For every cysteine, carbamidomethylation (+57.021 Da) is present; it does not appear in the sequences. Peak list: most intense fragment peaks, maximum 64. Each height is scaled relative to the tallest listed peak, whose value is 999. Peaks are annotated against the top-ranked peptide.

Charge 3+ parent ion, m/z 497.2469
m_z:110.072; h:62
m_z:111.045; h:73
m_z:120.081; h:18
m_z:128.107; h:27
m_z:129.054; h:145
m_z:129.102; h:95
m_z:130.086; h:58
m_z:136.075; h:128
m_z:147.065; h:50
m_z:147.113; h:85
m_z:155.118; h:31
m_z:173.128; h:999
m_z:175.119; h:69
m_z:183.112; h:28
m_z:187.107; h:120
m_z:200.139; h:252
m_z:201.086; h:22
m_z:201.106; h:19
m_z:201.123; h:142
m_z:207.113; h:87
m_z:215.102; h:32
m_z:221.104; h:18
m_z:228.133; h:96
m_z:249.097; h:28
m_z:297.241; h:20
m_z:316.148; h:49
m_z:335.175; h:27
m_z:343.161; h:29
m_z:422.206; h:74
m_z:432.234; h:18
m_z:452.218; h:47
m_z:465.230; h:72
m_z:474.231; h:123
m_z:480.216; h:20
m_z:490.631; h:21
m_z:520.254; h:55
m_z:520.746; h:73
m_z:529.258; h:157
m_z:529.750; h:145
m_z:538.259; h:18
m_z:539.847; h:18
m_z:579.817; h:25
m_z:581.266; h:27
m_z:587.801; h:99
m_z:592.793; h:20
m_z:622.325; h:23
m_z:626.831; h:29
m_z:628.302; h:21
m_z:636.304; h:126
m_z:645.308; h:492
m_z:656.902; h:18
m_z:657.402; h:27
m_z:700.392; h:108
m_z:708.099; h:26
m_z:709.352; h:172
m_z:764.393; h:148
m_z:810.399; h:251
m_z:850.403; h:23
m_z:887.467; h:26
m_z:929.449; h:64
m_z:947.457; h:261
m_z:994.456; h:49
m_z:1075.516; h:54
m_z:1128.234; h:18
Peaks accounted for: [(147.113, "y1 +K"), (335.175, "y3 +GM"), (422.206, "y4 +S"), (622.325, "y6 +SI"), (709.352, "y7 +S"), (810.399, "y8 +T"), (947.457, "y9 +H"), (474.231, "y9++"), (1075.516, "y10 +Q"), (538.259, "y10++"), (587.801, "y11++ +V"), (645.308, "y12++ +D"), (201.123, "b2 +SL"), (316.148, "b3 +D"), (129.102, "y1-H2O"), (130.086, "y1-NH3"), (929.449, "y9-H2O"), (465.230, "y9-H2O++"), (529.258, "y10-H2O++"), (529.750, "y10-NH3++"), (636.304, "y12-H2O++"), (183.112, "b2-H2O"), (850.403, "b8-H2O"), (173.128, "a2"), (187.107, "DV-CO internal"), (200.139, "VQ-CO internal"), (215.102, "DV internal"), (228.133, "VQ internal"), (343.161, "DVQ internal"), (480.216, "DVQH internal"), (110.072, "H immonium")]
Top candidate: SLDVQHTSSISGMK
Certainty: secure, 99%
Modified residues: none
Molecular formula: C61H104N18O23S
Explained intensity: 74%
Species: Homo sapiens
Measured neutral mass: 1488.719 Da
Residues whose order the peaks leave open: S1-L2, S9-I10, G12-M13

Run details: The sample under study is from Homo sapiens. Note that fragmentation was by HCD.